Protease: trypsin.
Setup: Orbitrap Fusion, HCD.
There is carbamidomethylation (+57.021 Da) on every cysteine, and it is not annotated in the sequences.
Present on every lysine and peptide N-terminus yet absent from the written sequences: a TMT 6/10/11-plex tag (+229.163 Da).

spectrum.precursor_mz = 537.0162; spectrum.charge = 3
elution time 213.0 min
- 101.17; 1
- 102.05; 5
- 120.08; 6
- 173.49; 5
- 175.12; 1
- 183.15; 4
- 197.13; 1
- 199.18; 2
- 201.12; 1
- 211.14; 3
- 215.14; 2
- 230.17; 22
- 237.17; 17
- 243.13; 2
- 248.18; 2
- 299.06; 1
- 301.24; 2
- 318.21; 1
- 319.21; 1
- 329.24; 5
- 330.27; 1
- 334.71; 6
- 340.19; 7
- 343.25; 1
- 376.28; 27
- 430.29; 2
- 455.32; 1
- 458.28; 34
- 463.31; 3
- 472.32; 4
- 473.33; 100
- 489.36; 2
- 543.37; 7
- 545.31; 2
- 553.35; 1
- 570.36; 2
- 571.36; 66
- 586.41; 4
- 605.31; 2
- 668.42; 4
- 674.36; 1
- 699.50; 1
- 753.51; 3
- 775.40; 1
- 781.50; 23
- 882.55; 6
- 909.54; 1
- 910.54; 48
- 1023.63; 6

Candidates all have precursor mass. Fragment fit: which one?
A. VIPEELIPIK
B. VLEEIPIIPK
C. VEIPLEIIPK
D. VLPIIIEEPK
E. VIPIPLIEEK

C, namely VEIPLEIIPK. Matched b and y ion counts: 8 for A, 10 for B, 12 for C, 4 for D and 2 for E.

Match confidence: 99%
Marked peaks:
| m/z | ion |
|---|---|
| 473.33 | y2 |
| 571.36 | b3 |
| 910.54 | b6 |
| 458.28 | b2 |
| 376.28 | y1 |
| 781.50 | b5 |
| 230.17 | tag ion |
| 237.17 | y2^2+ |
| 543.37 | a3 |
| 340.19 | internal-EIP |
| 882.55 | a6 |
| 1023.63 | b7 |
| 329.24 | b1 |
| 102.05 | immonium E |
| 183.15 | internal-IP-CO |
| 586.41 | y3 |
| 668.42 | b4 |
| 753.51 | a5 |
| 211.14 | internal-IP |
| 430.29 | a2 |
| 301.24 | a1 |
| 215.14 | internal-EI-CO |
| 243.13 | internal-EI |
| 455.32 | y2-H2O |
| 699.50 | y4 |
| 553.35 | b3-H2O |